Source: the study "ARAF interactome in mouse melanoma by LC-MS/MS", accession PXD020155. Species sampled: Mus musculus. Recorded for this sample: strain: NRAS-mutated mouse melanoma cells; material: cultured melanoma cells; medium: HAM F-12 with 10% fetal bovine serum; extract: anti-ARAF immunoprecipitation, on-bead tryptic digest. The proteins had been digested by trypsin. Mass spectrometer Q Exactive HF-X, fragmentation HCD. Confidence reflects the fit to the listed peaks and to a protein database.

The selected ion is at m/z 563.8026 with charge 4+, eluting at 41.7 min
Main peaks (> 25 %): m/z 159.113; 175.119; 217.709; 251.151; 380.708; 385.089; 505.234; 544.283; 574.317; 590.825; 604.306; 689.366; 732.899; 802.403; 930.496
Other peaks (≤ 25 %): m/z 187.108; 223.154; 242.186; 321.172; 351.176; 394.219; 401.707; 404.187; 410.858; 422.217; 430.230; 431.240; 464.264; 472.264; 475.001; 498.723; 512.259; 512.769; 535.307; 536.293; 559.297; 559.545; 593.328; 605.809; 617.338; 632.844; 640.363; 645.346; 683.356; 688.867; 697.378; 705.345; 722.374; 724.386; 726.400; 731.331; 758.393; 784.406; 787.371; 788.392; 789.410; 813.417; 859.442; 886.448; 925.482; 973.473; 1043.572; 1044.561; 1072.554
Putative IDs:
#1 SVSRNPFANVHLKPTVTNDR | 0.99
PTMs: none; Calculated monoisotopic mass: 2251.1822 Da; Mass error: -0.4 ppm; Matched intensity: 72%; Bond coverage: 15 of 19; Source protein: BAR/IMD domain-containing adapter protein 2 (Baiap2, Q8BKX1); Precursor neutral mass: 2251.181 Da; Stretches of unproven order: S1-V2, S3-N5, N18-D19
Peak annotations:
mz,ion
159.113,a2
175.119,y1
187.108,b2
223.154,internal HL-28
242.186,internal LK
251.151,internal HL
321.172,b6^2+
351.176,internal NVH
394.219,y10^3+
401.707,y7^2+
404.187,y3
422.217,internal ANVH
430.230,b8^2+
464.264,internal NVHL
505.234,y4
544.283,b5
559.297,prec-18^4+
559.545,prec-17^4+
590.825,y10^2+
604.306,y5
640.363,y11^2+
688.867,y12-17^2+
689.366,y18^3+
697.378,y12^2+
705.345,y6
724.386,y13-17^2+
732.899,y13^2+
784.406,y7-18
788.392,b7
802.403,y7
859.442,b8
930.496,y8
973.473,b9
1043.572,y9
1044.561,a10
1072.554,b10